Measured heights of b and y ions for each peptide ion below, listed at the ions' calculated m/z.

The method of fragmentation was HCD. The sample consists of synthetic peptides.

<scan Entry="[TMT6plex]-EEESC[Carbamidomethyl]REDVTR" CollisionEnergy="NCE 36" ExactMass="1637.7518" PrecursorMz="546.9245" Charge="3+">
<mz>175.1190 276.1666 359.2128 375.2350 488.2554 490.2620 510.7345 511.7378 617.2980 619.3046 632.7693 640.7804 704.3300 732.8273</mz>
<abundance>70 11 12 56 45 19 12 44 37 31 100 13 22 32</abundance>
<ion>"y1" "y2" "b1" "y3" "b2" "y4" "b6(2+)" "y8(2+)" "b3" "y5" "b8(2+)" "y10(2+)" "b4" "b10(2+)"</ion>
</scan>

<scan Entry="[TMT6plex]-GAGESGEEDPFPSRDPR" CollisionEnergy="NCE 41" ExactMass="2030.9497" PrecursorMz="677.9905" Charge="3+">
<mz>175.1190 272.1717 287.1917 358.2288 415.2502 486.2565 544.2928 631.3249 688.3463 727.3846 817.3889 823.3864 880.8999 946.4315 1061.4585</mz>
<abundance>29 100 3 4 2 1 7 3 3 2 5 1 10 4 34</abundance>
<ion>"y1" "y2" "b1" "b2" "b3" "y8(2+)" "b4" "b5" "b6" "y6" "b7" "b14(2+)" "b15(2+)" "b8" "b9"</ion>
</scan>

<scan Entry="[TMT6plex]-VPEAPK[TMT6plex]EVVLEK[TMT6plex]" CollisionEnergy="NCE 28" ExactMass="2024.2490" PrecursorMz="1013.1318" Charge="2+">
<mz>329.2386 376.2757 505.3183 555.3340 618.4024 626.3711 700.4499 704.4342 717.4708 735.9684 760.9763 816.5392 825.4976 849.0161 1209.7244 1308.7927 1399.8925 1407.8612 1470.9296 1649.9878 1697.0249</mz>
<abundance>47 9 4 8 5 8 7 2 2 10 3 3 5 100 2 1 4 1 2 1 9</abundance>
<ion>"b1" "y1" "y2" "b3" "y3" "b4" "y8(2+)" "b9(2+)" "y4" "y9(2+)" "b10(2+)" "y5" "b11(2+)" "y11(2+)" "b7" "b8" "y8" "b9" "y9" "b11" "y11"</ion>
</scan>

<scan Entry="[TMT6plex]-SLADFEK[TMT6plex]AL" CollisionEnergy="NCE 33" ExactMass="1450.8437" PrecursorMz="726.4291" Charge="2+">
<mz>317.2022 430.2863 501.3234 560.3969 616.3503 625.3633 660.8818 689.4395 763.4188 836.5079 892.4614 951.5349 1022.5720 1135.6560</mz>
<abundance>45 36 26 33 100 64 70 11 9 52 15 14 16 10</abundance>
<ion>"b1" "b2" "b3" "y3" "b4" "b7(2+)" "b8(2+)" "y4" "b5" "y5" "b6" "y6" "y7" "y8"</ion>
</scan>

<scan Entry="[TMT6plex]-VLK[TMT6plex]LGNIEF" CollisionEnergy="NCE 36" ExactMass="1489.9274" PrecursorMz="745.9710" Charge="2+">
<mz>166.0863 329.2386 442.3227 456.8360 485.3467 542.3682 598.9102 663.4315 799.5806 912.6647 969.6861 1049.6193 1083.7290 1162.7034</mz>
<abundance>2 20 11 11 12 100 36 61 6 3 3 8 7 13</abundance>
<ion>"y1" "b1" "b2" "b4(2+)" "b5(2+)" "b6(2+)" "b7(2+)" "b8(2+)" "b3" "b4" "b5" "y7" "b6" "y8"</ion>
</scan>